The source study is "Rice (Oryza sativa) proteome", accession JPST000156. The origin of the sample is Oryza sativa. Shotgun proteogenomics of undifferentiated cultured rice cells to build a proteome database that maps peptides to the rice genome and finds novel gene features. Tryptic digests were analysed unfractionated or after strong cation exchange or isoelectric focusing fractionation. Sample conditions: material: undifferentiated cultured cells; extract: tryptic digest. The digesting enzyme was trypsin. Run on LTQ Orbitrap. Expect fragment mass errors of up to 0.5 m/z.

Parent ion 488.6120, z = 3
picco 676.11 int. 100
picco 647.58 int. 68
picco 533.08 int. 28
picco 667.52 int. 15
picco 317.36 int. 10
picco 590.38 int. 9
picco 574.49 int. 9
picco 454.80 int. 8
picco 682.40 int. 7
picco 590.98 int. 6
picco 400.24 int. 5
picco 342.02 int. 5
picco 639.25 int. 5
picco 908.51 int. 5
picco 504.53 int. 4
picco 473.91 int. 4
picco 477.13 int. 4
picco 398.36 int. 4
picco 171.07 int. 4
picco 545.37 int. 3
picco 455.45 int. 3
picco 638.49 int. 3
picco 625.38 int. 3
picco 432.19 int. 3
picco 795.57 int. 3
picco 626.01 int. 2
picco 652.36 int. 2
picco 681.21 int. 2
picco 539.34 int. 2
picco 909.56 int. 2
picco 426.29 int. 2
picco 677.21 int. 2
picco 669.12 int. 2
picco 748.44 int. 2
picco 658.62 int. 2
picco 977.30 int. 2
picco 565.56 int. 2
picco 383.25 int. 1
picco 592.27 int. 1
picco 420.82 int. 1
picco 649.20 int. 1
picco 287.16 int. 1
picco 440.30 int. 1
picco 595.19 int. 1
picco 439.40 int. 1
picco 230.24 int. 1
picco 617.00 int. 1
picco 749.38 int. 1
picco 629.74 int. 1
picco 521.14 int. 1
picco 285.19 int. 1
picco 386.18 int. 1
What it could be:
1) LGNDGVLLHIDLGK	very high
Modifications: none
Chemical formula: C65H110N18O20
Calculated monoisotopic mass: 1462.8144 Da
Precursor error: -0.1 ppm
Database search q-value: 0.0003
Assigned peaks: y3 317.36, y4 432.19, y5 545.37, y6 682.40, y6 2+ 342.02, y7 795.57, y7 2+ 398.36, y8 908.51, y8 2+ 454.80, y9 2+ 504.53, y10 2+ 533.08, y11 2+ 590.38, y12 2+ 647.58, y13 2+ 676.11, b2 171.07, b4 400.24, b11 2+ 574.49, y12-H2O 2+ 638.49, y8 13C 909.56